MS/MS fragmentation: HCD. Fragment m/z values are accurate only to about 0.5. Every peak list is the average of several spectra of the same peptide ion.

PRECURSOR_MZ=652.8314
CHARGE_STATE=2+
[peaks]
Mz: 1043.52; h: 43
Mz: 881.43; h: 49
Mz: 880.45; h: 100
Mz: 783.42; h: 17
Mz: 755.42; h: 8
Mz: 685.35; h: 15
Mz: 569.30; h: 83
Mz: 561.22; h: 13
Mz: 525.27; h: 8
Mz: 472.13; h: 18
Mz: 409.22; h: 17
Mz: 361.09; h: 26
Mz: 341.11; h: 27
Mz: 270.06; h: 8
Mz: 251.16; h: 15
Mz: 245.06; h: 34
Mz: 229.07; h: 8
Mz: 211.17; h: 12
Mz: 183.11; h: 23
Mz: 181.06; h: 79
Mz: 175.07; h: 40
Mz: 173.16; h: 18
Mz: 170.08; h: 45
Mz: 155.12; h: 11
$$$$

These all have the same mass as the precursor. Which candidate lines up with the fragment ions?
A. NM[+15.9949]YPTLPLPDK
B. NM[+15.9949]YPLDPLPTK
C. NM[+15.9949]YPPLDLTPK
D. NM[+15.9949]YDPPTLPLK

NM[+15.9949]YPTLPLPDK (A).

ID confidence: very strong, 99%
Assignments:
245.06 b2-NH3
341.11 y3-H2O
472.13 y4
569.30 y5
783.42 y7
880.45 y8
881.43 y8 iso1
1043.52 y9